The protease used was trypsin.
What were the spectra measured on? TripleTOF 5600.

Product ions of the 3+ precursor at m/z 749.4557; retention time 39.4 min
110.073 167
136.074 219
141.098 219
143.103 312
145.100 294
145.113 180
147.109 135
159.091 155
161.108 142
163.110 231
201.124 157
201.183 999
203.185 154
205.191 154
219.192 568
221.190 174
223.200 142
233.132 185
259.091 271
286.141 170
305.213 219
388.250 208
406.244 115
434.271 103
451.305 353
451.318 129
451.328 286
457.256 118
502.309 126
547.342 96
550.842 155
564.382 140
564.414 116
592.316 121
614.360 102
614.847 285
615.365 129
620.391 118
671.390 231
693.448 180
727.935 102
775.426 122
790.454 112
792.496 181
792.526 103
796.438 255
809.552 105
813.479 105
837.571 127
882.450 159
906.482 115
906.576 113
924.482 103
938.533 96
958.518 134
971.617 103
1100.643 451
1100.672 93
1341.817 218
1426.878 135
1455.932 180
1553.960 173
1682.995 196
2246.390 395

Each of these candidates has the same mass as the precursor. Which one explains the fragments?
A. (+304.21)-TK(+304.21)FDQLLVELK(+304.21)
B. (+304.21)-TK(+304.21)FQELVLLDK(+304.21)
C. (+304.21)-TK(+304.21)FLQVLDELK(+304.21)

Candidate A. b and y ions with a match: 10 for A, 3 for B and 4 for C.

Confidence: confident
Peak identities:
intact tag 305.21
y4-NH3 2+ 388.25
y1 451.32
b4 2+ 550.84
b6 2+ 671.39
y3 693.45
b7 2+ 727.94
y4 792.53
b4 1100.64
b6 1341.82
b8 1553.96
b9 1683.00
precursor 2246.39